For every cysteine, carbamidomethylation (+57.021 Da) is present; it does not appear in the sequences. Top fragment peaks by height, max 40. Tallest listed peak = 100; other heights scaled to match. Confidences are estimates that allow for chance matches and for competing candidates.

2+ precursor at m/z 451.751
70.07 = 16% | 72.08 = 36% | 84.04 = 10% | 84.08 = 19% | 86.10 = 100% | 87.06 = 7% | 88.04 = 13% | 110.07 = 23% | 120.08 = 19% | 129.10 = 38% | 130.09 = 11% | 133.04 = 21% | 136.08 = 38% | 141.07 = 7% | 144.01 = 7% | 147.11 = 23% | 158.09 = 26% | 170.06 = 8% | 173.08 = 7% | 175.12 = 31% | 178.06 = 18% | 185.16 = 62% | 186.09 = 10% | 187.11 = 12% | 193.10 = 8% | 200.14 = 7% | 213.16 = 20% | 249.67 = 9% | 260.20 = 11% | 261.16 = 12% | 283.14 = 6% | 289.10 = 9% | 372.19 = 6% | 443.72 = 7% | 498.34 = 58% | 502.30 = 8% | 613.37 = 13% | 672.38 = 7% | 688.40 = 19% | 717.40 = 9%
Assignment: NAATGLDIK
Probability: 0.90
Elemental formula: C38H67N11O14
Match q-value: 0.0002
Taxon: Nasonia vitripennis
Stretches of unproven order: N1-A2, A3-D7
Peaks accounted for:
70.07 = 16% "none" | 72.08 = 36% "none" | 84.04 = 10% "none" | 84.08 = 19% "imm(K-NH3)" | 86.10 = 100% "imm(L/I)" | 87.06 = 7% "a(1)" | 88.04 = 13% "imm(D)" | 110.07 = 23% "none" | 120.08 = 19% "none" | 129.10 = 38% "y(1)-H2O" | 130.09 = 11% "y(1)-NH3" | 133.04 = 21% "none" | 136.08 = 38% "none" | 141.07 = 7% "none" | 144.01 = 7% "none" | 147.11 = 23% "y(1)" | 158.09 = 26% "a(2)" | 170.06 = 8% "none" | 173.08 = 7% "none" | 175.12 = 31% "none" | 178.06 = 18% "none" | 185.16 = 62% "none" | 186.09 = 10% "b(2)" | 187.11 = 12% "none" | 193.10 = 8% "none" | 200.14 = 7% "none" | 213.16 = 20% "none" | 249.67 = 9% "none" | 260.20 = 11% "y(2)" | 261.16 = 12% "none" | 283.14 = 6% "none" | 289.10 = 9% "none" | 372.19 = 6% "none" | 443.72 = 7% "none" | 498.34 = 58% "none" | 502.30 = 8% "none" | 613.37 = 13% "none" | 672.38 = 7% "none" | 688.40 = 19% "none" | 717.40 = 9% "y(7)"

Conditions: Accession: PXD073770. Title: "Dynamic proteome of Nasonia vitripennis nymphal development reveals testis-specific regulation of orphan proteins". Sample source (organism): Nasonia vitripennis. Protease: trypsin. Recorded on Q Exactive HF.